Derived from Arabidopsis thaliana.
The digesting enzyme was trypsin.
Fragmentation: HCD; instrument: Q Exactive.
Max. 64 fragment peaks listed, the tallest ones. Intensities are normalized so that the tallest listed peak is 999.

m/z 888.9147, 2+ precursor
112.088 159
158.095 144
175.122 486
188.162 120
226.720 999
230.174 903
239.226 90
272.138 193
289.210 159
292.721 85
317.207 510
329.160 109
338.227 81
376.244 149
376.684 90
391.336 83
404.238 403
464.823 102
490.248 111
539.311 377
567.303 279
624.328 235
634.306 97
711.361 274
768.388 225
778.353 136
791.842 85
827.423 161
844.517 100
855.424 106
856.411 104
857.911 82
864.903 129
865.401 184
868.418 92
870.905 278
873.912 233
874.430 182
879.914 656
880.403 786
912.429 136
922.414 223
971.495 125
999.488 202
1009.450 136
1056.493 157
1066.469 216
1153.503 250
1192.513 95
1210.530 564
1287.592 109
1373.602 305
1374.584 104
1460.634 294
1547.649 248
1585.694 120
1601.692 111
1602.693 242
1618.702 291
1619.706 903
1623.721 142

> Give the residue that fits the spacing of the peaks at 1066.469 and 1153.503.
A residue mass of 87.032, that of serine (S), matches the observed gap of 87.034.

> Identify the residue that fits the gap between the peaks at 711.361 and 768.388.
The gap comes to 57.027. The residue that fits is glycine (G), residue mass 57.021.

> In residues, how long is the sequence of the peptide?
Peptide length = 18 residues.

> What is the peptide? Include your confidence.
[TMT6plex]-SSYGSGSGSGSGSGSGNR 0.99

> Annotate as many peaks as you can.
175.122 -> y1 +R, 490.248 -> y5, 634.306 -> y7 +GS, 778.353 -> y9 +GS, 865.401 -> y10 +S, 922.414 -> y11 +G, 1009.450 -> y12 +S, 1066.469 -> y13 +G, 1153.503 -> y14 +S, 1210.530 -> y15 +G, 1373.602 -> y16 +Y, 1460.634 -> y17 +S, 317.207 -> b1 +[TMT6plex]-S, 404.238 -> b2 +S, 567.303 -> b3 +Y, 624.328 -> b4 +G, 711.361 -> b5 +S, 768.388 -> b6 +G, 855.424 -> b7 +S, 912.429 -> b8 +G, 999.488 -> b9 +S, 1056.493 -> b10 +G, 1287.592 -> b13 +SGS, 1602.693 -> b17, 158.095 -> y1-NH3, 272.138 -> y2-NH3, 329.160 -> y3-NH3, 1192.513 -> y15-H2O, 1585.694 -> b17-NH3, 289.210 -> a1, 376.244 -> a2, 539.311 -> a3, 827.423 -> a7, 879.914 -> precursor-H2O++, 880.403 -> precursor-NH3++, 112.088 -> imm. R-NH3, 230.174 -> cleaved tag, 1374.584 -> y16 13C

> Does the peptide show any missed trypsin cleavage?
The peptide contains none.

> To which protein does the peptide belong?
29 kDa ribonucleoprotein, chloroplastic (CP29A, Q43349), residues 241 to 258; number of other genes with the same peptide: 2.

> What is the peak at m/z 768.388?
For m/z 768.388, the assignment is b6: the first 6 residues (SSYGSG), charge 1+.

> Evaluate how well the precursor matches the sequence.
The error is +15.5 ppm relative to the theoretical m/z of 888.9009.